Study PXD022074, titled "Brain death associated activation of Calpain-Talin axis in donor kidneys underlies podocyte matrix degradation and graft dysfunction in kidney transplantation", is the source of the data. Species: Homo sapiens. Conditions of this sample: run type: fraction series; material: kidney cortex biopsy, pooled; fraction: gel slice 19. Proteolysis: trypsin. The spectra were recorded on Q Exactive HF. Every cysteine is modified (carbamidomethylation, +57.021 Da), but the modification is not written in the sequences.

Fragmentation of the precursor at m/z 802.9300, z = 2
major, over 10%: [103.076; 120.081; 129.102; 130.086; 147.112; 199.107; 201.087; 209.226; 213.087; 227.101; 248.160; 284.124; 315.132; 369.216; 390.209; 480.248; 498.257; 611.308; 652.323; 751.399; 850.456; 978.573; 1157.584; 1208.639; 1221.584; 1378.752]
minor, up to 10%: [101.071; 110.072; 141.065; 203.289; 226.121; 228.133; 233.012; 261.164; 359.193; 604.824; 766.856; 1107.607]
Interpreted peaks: 147.112: y1 | 248.160: y2 | 652.323: y5 | 751.399: y6 | 850.456: y7 | 978.573: y8 | 1107.607: y9 | 1208.639: y10 | 604.824: y10^2 | 1378.752: y12 | 227.101: b2 | 284.124: b3 | 498.257: b5 | 129.102: y1-18 | 130.086: y1-17 | 359.193: y3-17 | 480.248: b5-18 | 199.107: a2 | 101.071: imm(Q) | 120.081: imm(F)
Leading candidate: (+26.02)-EAGITEKVVFEQTK (probable)
Monoisotopic mass: 1603.8457 Da | Cleavages seen: 10 of 13 | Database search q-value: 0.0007 | Source protein: Triosephosphate isomerase (TPI1, P60174) | Precursor neutral mass: 1603.845 Da